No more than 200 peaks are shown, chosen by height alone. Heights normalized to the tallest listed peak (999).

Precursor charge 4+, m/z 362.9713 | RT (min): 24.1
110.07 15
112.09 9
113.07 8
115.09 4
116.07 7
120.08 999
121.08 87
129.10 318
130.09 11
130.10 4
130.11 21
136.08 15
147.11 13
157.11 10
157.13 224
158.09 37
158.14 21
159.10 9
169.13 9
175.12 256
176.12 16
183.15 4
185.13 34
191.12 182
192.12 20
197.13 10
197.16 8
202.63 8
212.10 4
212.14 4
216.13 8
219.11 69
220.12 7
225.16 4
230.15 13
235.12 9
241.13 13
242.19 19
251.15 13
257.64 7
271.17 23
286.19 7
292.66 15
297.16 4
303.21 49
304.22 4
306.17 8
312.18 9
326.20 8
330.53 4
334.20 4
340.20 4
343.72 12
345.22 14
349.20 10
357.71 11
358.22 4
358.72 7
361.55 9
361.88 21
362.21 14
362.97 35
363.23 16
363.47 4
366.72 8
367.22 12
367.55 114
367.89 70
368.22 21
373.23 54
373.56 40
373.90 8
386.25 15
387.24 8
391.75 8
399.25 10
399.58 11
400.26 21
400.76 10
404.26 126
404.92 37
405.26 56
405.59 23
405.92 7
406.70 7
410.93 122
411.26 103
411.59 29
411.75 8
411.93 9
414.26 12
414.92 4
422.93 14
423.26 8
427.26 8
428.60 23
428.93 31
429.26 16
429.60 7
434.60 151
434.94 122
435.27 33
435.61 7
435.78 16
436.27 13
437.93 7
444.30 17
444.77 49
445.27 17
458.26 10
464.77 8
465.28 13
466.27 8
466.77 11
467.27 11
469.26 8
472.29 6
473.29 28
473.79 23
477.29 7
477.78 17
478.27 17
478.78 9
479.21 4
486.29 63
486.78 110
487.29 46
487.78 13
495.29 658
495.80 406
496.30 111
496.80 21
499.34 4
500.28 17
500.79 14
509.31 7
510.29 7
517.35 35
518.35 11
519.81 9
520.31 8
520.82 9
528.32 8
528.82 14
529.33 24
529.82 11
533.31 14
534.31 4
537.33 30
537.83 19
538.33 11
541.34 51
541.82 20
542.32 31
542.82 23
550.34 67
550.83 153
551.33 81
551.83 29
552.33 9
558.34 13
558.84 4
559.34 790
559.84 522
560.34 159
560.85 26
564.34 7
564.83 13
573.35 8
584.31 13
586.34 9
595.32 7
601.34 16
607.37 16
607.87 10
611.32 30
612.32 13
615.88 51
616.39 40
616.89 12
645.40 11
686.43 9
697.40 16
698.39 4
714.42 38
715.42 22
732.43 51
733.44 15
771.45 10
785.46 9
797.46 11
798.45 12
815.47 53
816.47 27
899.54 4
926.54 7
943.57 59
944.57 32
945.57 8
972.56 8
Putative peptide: FALKTRSQITKR
Conf.: 0.99
Mods: none | Theoretical neutral mass: 1447.8623 Da | Error: -4.3 ppm | Matched intensity: 76% | Bond coverage: 11 of 11 | Protein: Muscarinic acetylcholine receptor M3 (CHRM3, P20309) | Location: 467-478 | Protein's organism: Homo sapiens | Order taken from the database: none
Peak identities: 112.09 -> R-NH3 immonium; 120.08 -> F immonium; 121.08 -> F immonium isotope; 157.11 -> y1-H2O; 157.13 -> internal-AL-CO; 158.09 -> y1-NH3; 158.14 -> internal-AL-CO isotope; 175.12 -> y1; 176.12 -> y1 isotope; 185.13 -> internal-AL; 191.12 -> a2; 192.12 -> a2 isotope; 202.63 -> y3++; 212.14 -> internal-KT-H2O; 219.11 -> b2; 220.12 -> b2 isotope; 230.15 -> internal-KT; 242.19 -> internal-LK; 286.19 -> y2-NH3; 303.21 -> y2; 304.22 -> y2 isotope; 326.20 -> y11++++; 330.53 -> y8+++; 357.71 -> y6-H2O++; 358.22 -> y6-H2O++ isotope; 362.97 -> parent++++; 366.72 -> y6++; 373.23 -> y9+++; 373.56 -> y9+++ isotope; 373.90 -> y9+++ 2nd isotope; 386.25 -> y3-H2O; 387.24 -> y3-NH3; 404.26 -> y3; 410.93 -> y10+++; 411.26 -> y10+++ isotope; 411.59 -> y10+++ 2nd isotope; 411.93 -> y10+++ 3rd isotope; 434.60 -> y11+++; 434.94 -> y11+++ isotope; 435.27 -> y11+++ 2nd isotope; 435.61 -> y11+++ 3rd isotope; 444.77 -> y7++; 445.27 -> y7++ isotope; 458.26 -> b8-NH3++; 466.77 -> b8++; 467.27 -> b8++ isotope; 486.29 -> y8-H2O++; 486.78 -> y8-NH3++; 487.29 -> y8-NH3++ isotope; 487.78 -> y8-NH3++ 2nd isotope; 495.29 -> y8++; 495.80 -> y8++ isotope; 496.30 -> y8++ 2nd isotope; 496.80 -> y8++ 3rd isotope; 499.34 -> y4-H2O; 517.35 -> y4; 518.35 -> y4 isotope; 550.34 -> y9-H2O++; 550.83 -> y9-NH3++; 551.33 -> y9-NH3++ isotope; 551.83 -> y9-NH3++ 2nd isotope; 552.33 -> y9-NH3++ 3rd isotope; 559.34 -> y9++; 559.84 -> y9++ isotope; 560.34 -> y9++ 2nd isotope; 560.85 -> y9++ 3rd isotope; 564.83 -> b10-H2O++; 607.37 -> y10-NH3++; 607.87 -> y10-NH3++ isotope; 615.88 -> y10++; 616.39 -> y10++ isotope; 616.89 -> y10++ 2nd isotope; 645.40 -> y5; 714.42 -> y6-H2O; 715.42 -> y6-H2O isotope; 732.43 -> y6; 733.44 -> y6 isotope; 972.56 -> y8-NH3

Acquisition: The biological material was derived from Homo sapiens. Protease for the digest: trypsin. Fragmented by HCD.